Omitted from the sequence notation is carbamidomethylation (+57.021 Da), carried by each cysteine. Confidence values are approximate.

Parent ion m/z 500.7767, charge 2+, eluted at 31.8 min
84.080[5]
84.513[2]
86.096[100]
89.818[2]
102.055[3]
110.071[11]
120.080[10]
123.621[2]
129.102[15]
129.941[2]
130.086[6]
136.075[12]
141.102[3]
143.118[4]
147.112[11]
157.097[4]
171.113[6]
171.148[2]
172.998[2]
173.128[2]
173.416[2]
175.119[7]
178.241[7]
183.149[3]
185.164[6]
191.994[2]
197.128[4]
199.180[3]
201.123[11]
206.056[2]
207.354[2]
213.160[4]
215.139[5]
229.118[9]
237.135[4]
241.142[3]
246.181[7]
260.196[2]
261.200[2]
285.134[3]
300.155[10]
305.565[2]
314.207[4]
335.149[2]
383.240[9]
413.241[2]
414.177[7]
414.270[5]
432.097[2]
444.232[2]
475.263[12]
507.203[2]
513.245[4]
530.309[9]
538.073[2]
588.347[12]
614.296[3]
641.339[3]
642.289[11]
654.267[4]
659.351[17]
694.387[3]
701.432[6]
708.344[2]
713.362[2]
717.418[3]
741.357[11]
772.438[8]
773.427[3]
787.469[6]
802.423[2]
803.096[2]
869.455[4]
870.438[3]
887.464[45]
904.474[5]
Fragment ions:
| m/z | ion |
|---|---|
| 147.112 | y1+ +K |
| 246.181 | y2+ +V |
| 383.240 | y3+ +H |
| 530.309 | y4+ +F |
| 659.351 | y5+ +E |
| 772.438 | y6+ +I |
| 887.464 | y7+ +D |
| 444.232 | y7++ |
| 229.118 | b2+ +ID |
| 129.102 | y1-H2O+ |
| 130.086 | y1-NH3+ |
| 641.339 | y5-H2O+ |
| 869.455 | y7-H2O+ |
| 870.438 | y7-NH3+ |
| 201.123 | a2+ |
| 314.207 | a3+ |
| 237.135 | internal HV |
| 285.134 | internal FH |
| 414.177 | internal EFH |
| 513.245 | internal EFHV |
| 84.080 | Imm-K-NH3 |
| 86.096 | Imm-L/I |
| 102.055 | Imm-E |
| 110.071 | Imm-H |
| 120.080 | Imm-F |
Top hit: IDIEFHVK
Confidence in the match: 99%
Modified residues: none | Monoisotopic mass: 999.5389 Da | Bonds covered: 7 of 7 | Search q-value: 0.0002 | Order not fixed by the main ion series: none
Looks chimeric with: IGEIIGGSVR, charge 2, m/z 500.79; its peaks: b2+ 171.113, y1+ 175.119, b3+ 300.155, b4+ 413.241, y5+ 475.263, y6+ 588.347, y7+ 701.432

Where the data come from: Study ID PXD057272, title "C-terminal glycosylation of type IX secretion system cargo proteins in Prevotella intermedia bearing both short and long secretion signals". Species: Prevotella intermedia ATCC 25611 = DSM 20706. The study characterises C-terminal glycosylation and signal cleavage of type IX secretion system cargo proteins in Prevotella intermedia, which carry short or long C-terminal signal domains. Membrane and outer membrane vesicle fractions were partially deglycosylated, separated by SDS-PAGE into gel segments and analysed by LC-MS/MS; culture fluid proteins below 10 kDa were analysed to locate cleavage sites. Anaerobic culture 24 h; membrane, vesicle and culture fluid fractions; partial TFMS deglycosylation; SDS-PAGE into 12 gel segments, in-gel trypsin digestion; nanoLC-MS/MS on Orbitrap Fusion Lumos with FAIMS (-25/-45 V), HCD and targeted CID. The sample: strain: ATCC 25611; medium: brain-heart infusion and tryptic soy broth with hemin, vitamin K and cysteine; time: 24 h growth. enzyme=trypsin. For these measurements the instrument was Orbitrap Fusion Lumos.